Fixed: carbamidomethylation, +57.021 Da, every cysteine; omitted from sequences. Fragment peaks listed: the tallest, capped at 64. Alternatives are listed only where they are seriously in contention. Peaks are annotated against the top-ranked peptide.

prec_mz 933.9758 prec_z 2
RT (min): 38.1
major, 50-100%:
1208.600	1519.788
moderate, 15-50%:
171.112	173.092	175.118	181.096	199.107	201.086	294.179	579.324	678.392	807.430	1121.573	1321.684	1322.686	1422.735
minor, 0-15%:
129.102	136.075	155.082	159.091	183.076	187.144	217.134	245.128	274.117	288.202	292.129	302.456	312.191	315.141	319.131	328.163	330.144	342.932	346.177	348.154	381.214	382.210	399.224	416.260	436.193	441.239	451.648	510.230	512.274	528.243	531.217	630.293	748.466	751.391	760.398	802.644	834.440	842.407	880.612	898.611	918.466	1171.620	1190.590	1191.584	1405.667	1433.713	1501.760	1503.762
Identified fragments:
| m/z | ion |
|---|---|
| 175.118 | y1+ |
| 288.202 | y2+ |
| 416.260 | y3+ |
| 579.324 | y4+ |
| 678.392 | y5+ |
| 807.430 | y6+ |
| 1121.573 | y8+ |
| 1208.600 | y9+ |
| 1321.684 | y10+ |
| 1422.735 | y11+ |
| 1519.788 | y12+ |
| 760.398 | y12++ |
| 201.086 | b2+ |
| 348.154 | b3+ |
| 918.466 | y7-NH3+ |
| 1190.590 | y9-H2O+ |
| 1191.584 | y9-NH3+ |
| 1501.760 | y12-H2O+ |
| 751.391 | y12-H2O++ |
| 183.076 | b2-H2O+ |
| 330.144 | b3-H2O+ |
| 528.243 | b5-H2O+ |
| 173.092 | a2+ |
| 171.112 | internal PT-CO |
| 181.096 | internal PT-H2O |
| 199.107 | internal PT |
| 217.134 | internal FP-CO |
| 245.128 | internal FP |
| 274.117 | internal SW |
| 292.129 | internal YQ |
| 294.179 | internal PTL-H2O |
| 312.191 | internal PTL |
| 328.163 | internal FPT-H2O |
| 346.177 | internal FPT |
| 399.224 | internal PTLS |
| 531.217 | internal SWQE |
| 136.075 | immonium Y |
| 159.091 | immonium W |
| 1322.686 | y10+ M+1 |
Peptide: EAFPTLSWQEVYQLR
P(correct): 0.99
Formula: C87H127N21O25
Theoretical neutral mass: 1865.9312 Da
Species: Saccharomyces cerevisiae
Neutral mass: 1865.937 Da

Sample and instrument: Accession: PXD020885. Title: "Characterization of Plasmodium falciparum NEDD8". The sample is from Saccharomyces cerevisiae. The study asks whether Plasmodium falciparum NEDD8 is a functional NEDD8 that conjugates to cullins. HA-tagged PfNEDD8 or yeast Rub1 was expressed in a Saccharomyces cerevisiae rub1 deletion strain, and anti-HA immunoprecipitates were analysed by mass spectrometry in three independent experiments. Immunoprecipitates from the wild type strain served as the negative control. The sample: strain: BY4741; material: anti-HA immunoprecipitate of cell lysate; genotype: rub1 deletion expressing HA-tagged yeast Rub1; treatment: anti-HA immunoprecipitation; medium: YPD; extract: in-gel tryptic digest. For digestion, trypsin was used. MS/MS on Q Exactive HF, fragmentation by HCD.